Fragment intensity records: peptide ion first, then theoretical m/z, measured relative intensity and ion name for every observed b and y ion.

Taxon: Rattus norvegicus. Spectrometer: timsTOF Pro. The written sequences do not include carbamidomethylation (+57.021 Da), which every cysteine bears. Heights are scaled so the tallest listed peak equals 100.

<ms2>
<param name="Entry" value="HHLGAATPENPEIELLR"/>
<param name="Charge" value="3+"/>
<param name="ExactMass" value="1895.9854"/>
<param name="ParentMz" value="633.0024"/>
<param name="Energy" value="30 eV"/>
<m_z>587.305 605.327 688.353 869.509 914.448 435.258 514.749 772.456 516.268 294.156 785.405 983.552 655.851 643.414 457.728 401.287 492.280 445.231 1028.491 563.275 344.680 1209.647 627.797 258.638 388.209 530.330 691.370 1112.595</m_z>
<rel_int>100.0 92.3 88.5 86.9 83.1 81.5 70.0 55.8 52.7 47.7 45.4 45.4 36.9 35.0 31.9 31.2 30.0 28.1 28.1 27.7 26.9 25.8 25.0 22.3 18.1 16.9 14.2 13.5</rel_int>
<ann>"b(6)" "y(10)^2+" "b(7)" "y(7)" "b(9)" "y(7)^2+" "b(10)^2+" "y(6)" "b(5)" "b(6)^2+" "b(8)" "y(8)" "y(11)^2+" "y(5)" "b(9)^2+" "y(3)" "y(8)^2+" "b(4)" "b(10)" "b(11)^2+" "b(7)^2+" "y(10)" "b(12)^2+" "b(5)^2+" "b(3)" "y(4)" "y(12)^2+" "y(9)"</ann>
</ms2>

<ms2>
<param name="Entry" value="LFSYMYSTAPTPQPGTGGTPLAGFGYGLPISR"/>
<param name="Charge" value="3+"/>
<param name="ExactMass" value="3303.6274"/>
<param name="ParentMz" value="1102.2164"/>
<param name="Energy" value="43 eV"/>
<m_z>472.288 1022.037 909.481 724.898 892.391 781.920 753.409 1156.605 832.444 1121.087 973.510 1250.689 262.151 642.393 862.478 1397.697 993.439 1066.568 505.277 1072.560 642.296 1137.605 805.457 1250.645 1064.476 1332.177 1347.742 585.372 1262.576 805.359 1207.129 1009.547 1505.811 511.255 1487.688 674.375</m_z>
<rel_int>100.0 79.4 59.7 54.0 53.1 48.7 44.3 41.2 40.8 40.8 40.4 39.5 36.4 35.5 34.6 33.8 33.3 31.2 30.7 27.6 26.8 26.8 26.3 24.6 21.1 20.6 18.4 18.0 17.5 17.1 16.7 14.9 13.2 9.2 9.2 4.4</rel_int>
<ann>"y(4)" "y(21)^2+" "y(19)^2+" "y(14)^2+" "b(7)" "y(16)^2+" "y(15)^2+" "y(24)^2+" "y(17)^2+" "y(23)^2+" "y(20)^2+" "y(12)" "y(2)" "y(6)" "y(8)" "y(28)^2+" "b(8)" "y(10)" "y(9)^2+" "y(22)^2+" "b(5)" "y(11)" "y(7)" "y(26)^2+" "b(9)" "y(27)^2+" "y(13)" "y(5)" "b(11)" "b(6)" "y(25)^2+" "y(9)" "y(15)" "b(4)" "b(13)" "y(13)^2+"</ann>
</ms2>

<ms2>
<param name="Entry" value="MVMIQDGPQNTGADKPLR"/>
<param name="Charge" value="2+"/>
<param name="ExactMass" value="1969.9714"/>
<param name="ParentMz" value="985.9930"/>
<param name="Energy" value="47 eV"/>
<m_z>231.116 475.241 756.436 362.157 718.326 1196.638 628.378 857.484 1253.660</m_z>
<rel_int>100.0 96.7 95.6 92.2 68.9 56.7 35.5 23.3 21.1</rel_int>
<ann>"b(2)" "b(4)" "y(7)" "b(3)" "b(6)" "y(11)" "y(5)" "y(8)" "y(12)"</ann>
</ms2>

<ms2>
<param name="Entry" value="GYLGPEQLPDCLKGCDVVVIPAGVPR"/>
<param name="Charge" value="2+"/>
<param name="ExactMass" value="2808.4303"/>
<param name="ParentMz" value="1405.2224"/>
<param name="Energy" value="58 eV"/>
<m_z>709.436 334.176 858.436 596.352 1070.515 808.504 1006.641 617.293</m_z>
<rel_int>100.0 93.6 77.4 67.7 51.6 46.8 33.9 21.0</rel_int>
<ann>"y(7)" "b(3)" "b(8)" "y(6)" "b(10)" "y(8)" "y(10)" "b(6)"</ann>
</ms2>

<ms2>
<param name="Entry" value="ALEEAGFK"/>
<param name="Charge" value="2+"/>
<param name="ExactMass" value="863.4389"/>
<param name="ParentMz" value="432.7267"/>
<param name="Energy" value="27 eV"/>
<m_z>680.325 422.240 793.409 351.203 551.282</m_z>
<rel_int>100.0 75.9 37.9 37.1 30.2</rel_int>
<ann>"y(6)" "y(4)" "y(7)" "y(3)" "y(5)"</ann>
</ms2>

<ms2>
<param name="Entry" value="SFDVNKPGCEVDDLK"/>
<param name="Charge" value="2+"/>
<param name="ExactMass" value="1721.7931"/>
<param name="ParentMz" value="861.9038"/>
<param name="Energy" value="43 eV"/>
<m_z>1032.467 260.197 350.135 449.203 490.251 589.319 235.108 375.224 718.362 788.394 563.246 1274.604 691.341 1576.695 1463.611 1005.446 1233.557 1348.584 1488.700 935.414 1134.488 1160.562</m_z>
<rel_int>100.0 96.4 83.6 52.7 50.4 45.0 42.7 40.9 40.9 32.3 30.4 28.6 25.9 23.2 17.7 16.8 12.7 11.4 9.5 8.6 4.1 4.1</rel_int>
<ann>"y(9)" "y(2)" "b(3)" "b(4)" "y(4)" "y(5)" "b(2)" "y(3)" "y(6)" "b(7)" "b(5)" "y(11)" "b(6)" "b(14)" "b(13)" "b(9)" "b(11)" "b(12)" "y(13)" "y(8)" "b(10)" "y(10)"</ann>
</ms2>

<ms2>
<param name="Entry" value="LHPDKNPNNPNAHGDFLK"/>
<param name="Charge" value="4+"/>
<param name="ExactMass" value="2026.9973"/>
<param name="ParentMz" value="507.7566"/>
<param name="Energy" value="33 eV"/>
<m_z>499.756 716.373 260.197 662.326 901.453 251.150 579.314 998.505 1112.548 705.368 407.265 802.421 787.410 522.292</m_z>
<rel_int>100.0 83.3 73.1 68.5 56.5 55.6 50.0 49.1 48.1 47.2 41.7 37.0 32.4 16.7</rel_int>
<ann>"y(9)^2+" "y(6)" "y(2)" "y(12)^2+" "y(8)" "b(2)" "y(5)" "y(9)" "y(10)" "b(6)" "y(3)" "b(7)" "y(7)" "y(4)"</ann>
</ms2>